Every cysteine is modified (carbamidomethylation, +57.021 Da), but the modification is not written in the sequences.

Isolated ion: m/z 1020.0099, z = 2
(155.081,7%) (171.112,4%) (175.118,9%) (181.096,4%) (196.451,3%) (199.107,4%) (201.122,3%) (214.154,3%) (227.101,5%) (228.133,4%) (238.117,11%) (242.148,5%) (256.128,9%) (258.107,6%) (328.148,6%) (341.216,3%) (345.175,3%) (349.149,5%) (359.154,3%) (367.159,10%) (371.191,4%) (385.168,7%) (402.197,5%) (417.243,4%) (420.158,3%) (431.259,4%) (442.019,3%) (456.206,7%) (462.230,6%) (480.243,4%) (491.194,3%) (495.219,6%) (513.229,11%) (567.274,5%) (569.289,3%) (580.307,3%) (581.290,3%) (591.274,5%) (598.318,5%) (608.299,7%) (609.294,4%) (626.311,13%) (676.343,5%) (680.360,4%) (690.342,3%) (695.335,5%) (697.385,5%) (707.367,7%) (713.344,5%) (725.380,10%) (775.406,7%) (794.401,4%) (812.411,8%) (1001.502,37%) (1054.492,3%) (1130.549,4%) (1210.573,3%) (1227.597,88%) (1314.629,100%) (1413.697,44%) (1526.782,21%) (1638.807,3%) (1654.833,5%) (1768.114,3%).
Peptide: GPTEQLVSPEPEVCVLER 99%
Modifications: only the fixed ones
Molecular formula: C87H143N23O31S
Monoisotopic mass: 2038.0041 Da
Explained intensity: 86%
Bonds covered: 13 of 17
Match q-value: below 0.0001
Protein: Protein phosphatase 1B (ppm1bb, A0A671YX04)
Residues: 208-225
Measured neutral mass: 2038.005 Da
Peak annotations: y1 at 175.118, y3 at 417.243, y5 at 676.343, y6 at 775.406, y8 at 1001.502, y9 at 1130.549, y10 at 1227.597, y11 at 1314.629, y12 at 1413.697, y13 at 1526.782, y14 at 1654.833, b2 at 155.081, b3 at 256.128, b4 at 385.168, b5 at 513.229, b6 at 626.311, b7 at 725.380, b8 at 812.411, y10-NH3 at 1210.573, b3-H2O at 238.117, b4-H2O at 367.159, b5-H2O at 495.219, b6-H2O at 608.299, b7-H2O at 707.367, b8-H2O at 794.401, a3 at 228.133, a6 at 598.318, a7 at 697.385, PT-CO internal at 171.112, PT-H2O internal at 181.096, PT internal at 199.107, QL-CO internal at 214.154, PE internal at 227.101, QL internal at 242.148, EQ internal at 258.107, PTE internal at 328.148, QLV internal at 341.216, TEQ internal at 359.154, EQL internal at 371.191, PTEQ internal at 456.206, PTEQL internal at 569.289

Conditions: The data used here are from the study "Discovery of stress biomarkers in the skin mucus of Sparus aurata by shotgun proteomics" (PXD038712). The sample originates from Sparus aurata. Recorded for this sample: material: skin mucus; treatment: hypoxia. The digesting enzyme was trypsin. Spectra were acquired on Q Exactive.